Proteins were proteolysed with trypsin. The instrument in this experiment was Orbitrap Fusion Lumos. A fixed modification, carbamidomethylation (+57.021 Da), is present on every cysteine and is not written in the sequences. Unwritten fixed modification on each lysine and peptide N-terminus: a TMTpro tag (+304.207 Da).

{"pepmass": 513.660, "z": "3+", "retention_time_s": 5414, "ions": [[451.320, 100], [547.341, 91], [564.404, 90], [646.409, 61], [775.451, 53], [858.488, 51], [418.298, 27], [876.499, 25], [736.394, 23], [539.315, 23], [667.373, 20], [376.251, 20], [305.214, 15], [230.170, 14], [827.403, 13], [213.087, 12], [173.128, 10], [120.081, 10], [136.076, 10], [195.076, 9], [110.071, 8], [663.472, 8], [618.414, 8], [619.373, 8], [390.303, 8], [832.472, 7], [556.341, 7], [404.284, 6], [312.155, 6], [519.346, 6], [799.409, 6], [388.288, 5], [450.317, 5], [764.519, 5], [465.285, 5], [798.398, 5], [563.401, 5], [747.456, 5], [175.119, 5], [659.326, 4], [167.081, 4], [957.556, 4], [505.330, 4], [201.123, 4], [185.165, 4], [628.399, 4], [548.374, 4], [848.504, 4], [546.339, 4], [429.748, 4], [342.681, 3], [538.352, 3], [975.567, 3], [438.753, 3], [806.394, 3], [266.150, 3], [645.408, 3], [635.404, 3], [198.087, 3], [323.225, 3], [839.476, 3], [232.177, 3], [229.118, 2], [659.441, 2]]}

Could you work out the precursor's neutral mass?
1537.958 Da = 3 × (m/z − 1.00728).

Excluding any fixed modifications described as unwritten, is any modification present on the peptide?
Negative.

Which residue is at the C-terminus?
K (lysine).

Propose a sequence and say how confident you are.
1. LEVETVIK	very high

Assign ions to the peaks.
int. TV-CO	173.128
int. TV	201.123
int. EV	229.118
intact tag	305.214
a1	390.303
b1	418.298
y1	451.320
a2	519.346
b2	547.341
y2	564.404
a3	618.414
b3-H2O	628.399
b3	646.409
y3	663.472
a4	747.456
y4	764.519
b4	775.451
a5	848.504
b5-H2O	858.488
b5	876.499
b6-H2O	957.556
b6	975.567

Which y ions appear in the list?
y1, y2, y3 and y4.

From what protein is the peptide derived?
Utrophin (Utrn, E9Q6R7), residues 1490 to 1497.